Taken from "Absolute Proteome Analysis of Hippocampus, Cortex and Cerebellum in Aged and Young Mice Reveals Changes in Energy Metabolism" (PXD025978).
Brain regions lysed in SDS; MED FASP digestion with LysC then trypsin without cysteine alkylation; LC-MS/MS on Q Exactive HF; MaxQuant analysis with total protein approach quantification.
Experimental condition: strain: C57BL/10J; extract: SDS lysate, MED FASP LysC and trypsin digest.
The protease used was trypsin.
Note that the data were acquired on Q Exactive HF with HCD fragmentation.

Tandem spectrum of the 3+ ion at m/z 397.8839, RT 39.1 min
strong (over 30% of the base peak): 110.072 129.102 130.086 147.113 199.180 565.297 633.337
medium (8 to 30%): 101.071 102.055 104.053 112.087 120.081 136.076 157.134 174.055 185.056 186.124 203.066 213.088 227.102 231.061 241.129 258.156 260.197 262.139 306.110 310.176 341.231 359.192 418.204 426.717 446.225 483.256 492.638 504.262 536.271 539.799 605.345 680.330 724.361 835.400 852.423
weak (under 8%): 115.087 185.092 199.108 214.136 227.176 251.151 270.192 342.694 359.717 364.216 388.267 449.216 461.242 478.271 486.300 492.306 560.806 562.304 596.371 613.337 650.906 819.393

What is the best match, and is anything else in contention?
AIRYEISPDK (prob. 99%)

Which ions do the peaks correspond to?
102.055 [imm. E], 112.087 [imm. R-17], 129.102 [y1-18], 130.086 [y1-17], 136.076 [imm. Y], 147.113 [y1], 157.134 [a2], 262.139 [y2], 341.231 [b3], 359.192 [y3], 446.225 [y4], 449.216 [internal RYE], 504.262 [y8^2], 560.806 [y9^2], 605.345 [a5], 633.337 [b5]

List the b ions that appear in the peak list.
b3 and b5.